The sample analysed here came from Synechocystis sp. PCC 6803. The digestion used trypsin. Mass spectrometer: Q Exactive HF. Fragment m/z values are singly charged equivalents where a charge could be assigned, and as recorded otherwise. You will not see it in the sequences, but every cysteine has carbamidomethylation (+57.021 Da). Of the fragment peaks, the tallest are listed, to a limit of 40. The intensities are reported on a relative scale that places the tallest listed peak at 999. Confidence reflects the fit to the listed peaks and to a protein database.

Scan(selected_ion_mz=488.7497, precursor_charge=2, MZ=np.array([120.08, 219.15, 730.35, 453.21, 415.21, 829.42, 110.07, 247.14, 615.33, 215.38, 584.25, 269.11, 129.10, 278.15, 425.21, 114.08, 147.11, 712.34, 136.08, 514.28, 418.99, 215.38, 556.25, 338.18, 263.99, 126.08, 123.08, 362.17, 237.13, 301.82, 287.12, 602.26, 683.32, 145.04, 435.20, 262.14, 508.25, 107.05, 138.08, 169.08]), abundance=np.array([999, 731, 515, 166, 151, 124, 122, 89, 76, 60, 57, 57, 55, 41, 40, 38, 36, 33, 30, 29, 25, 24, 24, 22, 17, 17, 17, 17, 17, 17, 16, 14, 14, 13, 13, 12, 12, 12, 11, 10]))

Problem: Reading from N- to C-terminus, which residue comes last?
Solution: The residue is lysine (K).

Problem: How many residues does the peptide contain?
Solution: It has 8 residues.

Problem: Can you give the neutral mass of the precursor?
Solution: The neutral mass is 975.485 Da, from (m/z − 1.00728) × 2.

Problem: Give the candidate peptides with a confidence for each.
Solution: FVDTVHMK (0.99)

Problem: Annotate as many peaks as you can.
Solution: {"y1": 147.11, "y2": 278.15, "y3": 415.21, "y4": 514.28, "y5": 615.33, "y6": 730.35, "y7": 829.42, "b2": 247.14, "b3": 362.17, "y1-H2O": 129.10, "y6-H2O": 712.34, "a2": 219.15, "int. VH": 237.13, "int. HM": 269.11, "int. TVH": 338.18, "int. DTVH": 453.21, "imm H": 110.07, "imm F": 120.08}